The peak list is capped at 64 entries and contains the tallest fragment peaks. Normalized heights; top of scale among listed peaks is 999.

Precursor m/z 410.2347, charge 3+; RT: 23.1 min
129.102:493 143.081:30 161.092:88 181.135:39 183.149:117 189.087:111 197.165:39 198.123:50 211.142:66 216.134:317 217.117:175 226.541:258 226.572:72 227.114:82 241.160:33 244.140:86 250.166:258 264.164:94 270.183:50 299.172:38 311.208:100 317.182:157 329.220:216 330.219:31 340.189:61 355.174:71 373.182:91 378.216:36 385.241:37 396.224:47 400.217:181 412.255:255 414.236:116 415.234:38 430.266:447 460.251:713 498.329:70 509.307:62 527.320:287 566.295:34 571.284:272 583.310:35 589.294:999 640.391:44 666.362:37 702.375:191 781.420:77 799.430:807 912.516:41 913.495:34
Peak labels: 217.12 -> y2 +PT | 460.25 -> y4 +SR | 589.29 -> y5 +E | 702.38 -> y6 +L | 799.43 -> y7 +P | 400.22 -> y7++ | 912.52 -> y8 +I | 189.09 -> b2 +TS | 317.18 -> b3 +K | 430.27 -> b4 +I | 527.32 -> b5 +P | 264.16 -> b5++ | 571.28 -> y5-H2O | 781.42 -> y7-H2O | 299.17 -> b3-H2O | 412.26 -> b4-H2O | 509.31 -> b5-H2O | 161.09 -> a2 | 183.15 -> internal-IP-CO | 198.12 -> internal-SK-H2O | 211.14 -> internal-IP | 216.13 -> internal-SK | 244.14 -> internal-SR | 311.21 -> internal-SKI-H2O | 329.22 -> internal-SKI | 340.19 -> internal-PLE | 355.17 -> internal-ESR-H2O | 373.18 -> internal-ESR
Peptide matches:
1) TSKIPLESRPT	99%
Modified residues: none
Matched intensity: 76%
Backbone bonds with an ion: 7 of 10
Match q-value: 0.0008

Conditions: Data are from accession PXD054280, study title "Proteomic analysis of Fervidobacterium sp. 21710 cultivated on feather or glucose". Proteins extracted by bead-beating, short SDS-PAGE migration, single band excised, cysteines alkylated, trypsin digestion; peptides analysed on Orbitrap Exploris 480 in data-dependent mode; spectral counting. Conditions of this sample: organism: Fervidobacterium sp; strain: DSM 21710; genome: CP126500. The digesting enzyme was trypsin. Source instrument: Orbitrap Exploris 480.